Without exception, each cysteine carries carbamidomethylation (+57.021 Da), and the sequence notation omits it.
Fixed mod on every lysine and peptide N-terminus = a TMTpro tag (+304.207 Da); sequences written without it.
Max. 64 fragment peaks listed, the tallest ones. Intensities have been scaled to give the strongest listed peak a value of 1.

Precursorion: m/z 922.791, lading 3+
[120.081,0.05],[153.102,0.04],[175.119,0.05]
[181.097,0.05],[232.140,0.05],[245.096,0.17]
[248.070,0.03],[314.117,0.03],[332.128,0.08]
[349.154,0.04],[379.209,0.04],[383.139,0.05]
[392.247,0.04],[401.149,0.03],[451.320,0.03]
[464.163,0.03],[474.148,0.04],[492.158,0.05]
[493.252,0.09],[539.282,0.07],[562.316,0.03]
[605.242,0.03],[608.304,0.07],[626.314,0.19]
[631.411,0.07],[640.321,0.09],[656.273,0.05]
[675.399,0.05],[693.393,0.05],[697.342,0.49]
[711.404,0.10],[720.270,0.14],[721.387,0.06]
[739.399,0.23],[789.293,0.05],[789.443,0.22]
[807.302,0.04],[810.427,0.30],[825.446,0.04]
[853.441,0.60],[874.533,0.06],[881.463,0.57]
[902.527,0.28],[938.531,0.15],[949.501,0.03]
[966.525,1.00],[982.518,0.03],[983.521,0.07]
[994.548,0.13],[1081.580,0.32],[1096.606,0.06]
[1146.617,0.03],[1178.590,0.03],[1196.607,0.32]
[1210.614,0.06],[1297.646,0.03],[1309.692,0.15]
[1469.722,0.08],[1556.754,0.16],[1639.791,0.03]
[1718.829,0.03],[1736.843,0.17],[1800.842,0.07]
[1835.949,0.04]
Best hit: SM(ox)SINLPM(ox)SCLDSIALGFNFGR
Reliability: high
Next best: nothing close
Mods: oxidation on M2 and oxidation on M8
Formula: C113[13C]7H193N29[15N]2O37S3
Intensity explained: 89%
Bonds covered: 20 of 21
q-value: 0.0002
Species: Rattus norvegicus
Observed mass: 2765.351 Da
What each peak is: y1 +R = 175.119, y2 +G = 232.140, y3 +F = 379.209, y4 +N = 493.252, y5 +F = 640.321, y6 +G = 697.342, y7 +L = 810.427, y8 +A = 881.463, y9 +I = 994.548, y10 +S = 1081.580, y11 +D = 1196.607, y12 +L = 1309.692, y13 +C = 1469.722, y14 +S = 1556.754, y16 +PM(ox) = 1800.842, b1 +S = 392.247, b2 +M(ox) = 539.282, b3 +S = 626.314, b4 +I = 739.399, b5 +N = 853.441, b6 +L = 966.525, b8 +PM(ox) = 1210.614, b9 +S = 1297.646, y11-H2O = 1178.590, y15-CH4SO = 1639.791, y16-CH4SO = 1736.843, b3-CH4SO = 562.316, b3-H2O = 608.304, b4-CH4SO = 675.399, b4-H2O = 721.387, b5-CH4SO = 789.443, b6-CH4SO = 902.527, b6-NH3 = 949.501, b8-CH4SO = 1146.617, a4 = 711.404, a5 = 825.446, a6 = 938.531, internal PM(ox) = 245.096, internal SC = 248.070, internal PM(ox)S-H2O = 314.117, internal PM(ox)S = 332.128, internal PM(ox)SC = 492.158, internal PM(ox)SCL = 605.242, internal PM(ox)SCLD = 720.270, F immonium = 120.081

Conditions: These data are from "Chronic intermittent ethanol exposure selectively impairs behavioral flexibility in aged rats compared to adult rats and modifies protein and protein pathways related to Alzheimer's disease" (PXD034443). In terms of species, the sample is from Rattus norvegicus. The sample: material: hippocampus; time: young adult (8 weeks old at start); tmt mix: ethanol gavage and water gavage rats; fraction: 11. Proteolysis was carried out with trypsin. The peptides were measured on Q Exactive HF.